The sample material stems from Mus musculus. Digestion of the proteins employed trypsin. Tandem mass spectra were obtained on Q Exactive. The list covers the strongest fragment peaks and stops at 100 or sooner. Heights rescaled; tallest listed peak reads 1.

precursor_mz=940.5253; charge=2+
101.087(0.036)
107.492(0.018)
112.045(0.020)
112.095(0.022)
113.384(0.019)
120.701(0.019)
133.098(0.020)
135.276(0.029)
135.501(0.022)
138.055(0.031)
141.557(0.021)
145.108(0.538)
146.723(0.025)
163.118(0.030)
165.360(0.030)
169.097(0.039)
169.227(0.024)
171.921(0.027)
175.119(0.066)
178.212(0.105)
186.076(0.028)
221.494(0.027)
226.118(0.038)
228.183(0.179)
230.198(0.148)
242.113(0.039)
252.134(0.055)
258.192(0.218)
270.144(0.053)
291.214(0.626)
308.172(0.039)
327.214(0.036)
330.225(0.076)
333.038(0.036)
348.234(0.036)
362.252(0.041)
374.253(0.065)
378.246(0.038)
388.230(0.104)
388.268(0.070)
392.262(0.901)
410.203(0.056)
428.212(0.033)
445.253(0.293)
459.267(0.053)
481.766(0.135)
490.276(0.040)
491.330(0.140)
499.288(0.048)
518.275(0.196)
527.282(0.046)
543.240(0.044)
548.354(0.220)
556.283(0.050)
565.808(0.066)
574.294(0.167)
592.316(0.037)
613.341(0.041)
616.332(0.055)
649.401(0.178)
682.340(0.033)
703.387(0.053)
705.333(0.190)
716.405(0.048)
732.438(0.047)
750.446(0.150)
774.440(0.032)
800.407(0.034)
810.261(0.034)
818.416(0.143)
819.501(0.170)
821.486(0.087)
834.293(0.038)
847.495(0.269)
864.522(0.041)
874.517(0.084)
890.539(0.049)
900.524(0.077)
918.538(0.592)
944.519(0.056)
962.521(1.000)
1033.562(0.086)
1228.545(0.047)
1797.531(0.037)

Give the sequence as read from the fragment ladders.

The precursor's neutral mass is 1879.036 Da, given m/z 940.5253 and charge 2+.

y series from the C-terminal end, starting value H2O + H+ (19.018):
y1 291.214: +272.196 = K(+144.10)
y2 392.262: +101.048 = T
y3 491.330: +99.068 = V
y4 548.354: +57.024 = G
y5 649.401: +101.047 = T
y6 750.446: +101.045 = T
y7 821.486: +71.040 = A
y8 918.538: +97.052 = P
y9 1033.562: +115.024 = D
From the end of the y ladder to the whole peptide (MH+): 846.48 = an unassigned stretch

Reading from the N-terminal end, the b series starts at a proton (1.007):
b1 258.192: +257.185 = L/I with the terminal +144.10
b3 518.275: +260.083 = a mass that would fit E + M
b5 847.495: +329.220 = a mass that would fit G + K(+144.10)
b6 962.521: +115.026 = D

The steps fix (itraq4)-L[260.083][329.220]DPATTGVTK(itraq4), where a mass stands for residues that they leave open. Leu and Ile weigh the same, so both are written L.

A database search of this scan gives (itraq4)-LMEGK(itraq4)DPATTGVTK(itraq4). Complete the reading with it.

260.083 Da is ME, whose residues add up to 260.083.
329.220 Da is GK(itraq4), whose residues add up to 329.218.
The whole peptide comes to 1879.045 Da, against 1879.036 measured.

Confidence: almost certain
Fragment ions: 962.521 -> b6 | 392.262 -> y2 | 291.214 -> y1 | 918.538 -> y8 | 145.108 -> tag ion | 445.253 -> internal GK(itraq4)D | 847.495 -> b5 | 548.354 -> y4 | 258.192 -> b1 | 518.275 -> b3 | 649.401 -> y5 | 819.501 -> a5 | 574.294 -> internal EGK(itraq4)D | 750.446 -> y6 | 230.198 -> a1 | 491.330 -> y3 | 388.230 -> internal K(itraq4)D | 821.486 -> y7 | 1033.562 -> y9 | 900.524 -> y8-H2O | 330.225 -> internal GK(itraq4) | 565.808 -> b8++ | 374.253 -> y2-H2O | 616.332 -> b9++ | 252.134 -> internal PAT-H2O | 270.144 -> internal PAT | 459.267 -> internal EGK(itraq4) | 732.438 -> y6-H2O | 527.282 -> internal PATTGV | 490.276 -> a3 | 169.097 -> internal PA | 428.212 -> internal PATTG